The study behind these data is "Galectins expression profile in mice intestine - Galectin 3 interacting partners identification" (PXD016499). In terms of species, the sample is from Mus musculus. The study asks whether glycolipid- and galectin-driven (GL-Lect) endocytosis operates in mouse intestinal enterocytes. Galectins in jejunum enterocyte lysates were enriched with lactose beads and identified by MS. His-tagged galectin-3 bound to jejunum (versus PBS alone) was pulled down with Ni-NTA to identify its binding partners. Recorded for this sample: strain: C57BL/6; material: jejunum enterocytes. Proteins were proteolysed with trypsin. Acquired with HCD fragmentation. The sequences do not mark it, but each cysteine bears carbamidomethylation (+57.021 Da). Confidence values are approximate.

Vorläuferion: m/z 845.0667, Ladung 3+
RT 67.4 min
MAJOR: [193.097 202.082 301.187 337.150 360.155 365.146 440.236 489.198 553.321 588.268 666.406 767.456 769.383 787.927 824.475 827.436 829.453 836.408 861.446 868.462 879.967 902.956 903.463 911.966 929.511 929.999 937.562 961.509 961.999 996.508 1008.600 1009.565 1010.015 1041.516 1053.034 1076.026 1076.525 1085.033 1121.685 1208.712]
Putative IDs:
- SGGYSCVTM[+15.9949]GGDHSLAIGTIIGHAR 99%
Modifications: oxidation on M9
Monoisotopic mass: 2532.1849 Da
Error: -2.6 ppm
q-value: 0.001
Source protein: Arginase-2, mitochondrial (Arg2, O08691)
Precursor neutral mass: 2532.178 Da
Order not shown by the fragments: S1-G3, G10-H13, G22-R25
Annotation:
ion	m/z
y4	440.236
y5	553.321
y6	666.406
y7	767.456
y8	824.475
y9	937.562
y10	1008.600
y11	1121.685
y12	1208.712
y16^2	787.927
y17^2	861.446
y18^2	911.966
y19^2	961.509
y20^2	1041.516
y21^2	1085.033
b3	202.082
b4	365.146
y18-CH4SO^2	879.967
y18-H2O^2	902.956
y18-NH3^2	903.463
y21-CH4SO^2	1053.034
y21-H2O^2	1076.026
y21-NH3^2	1076.525
a4	337.150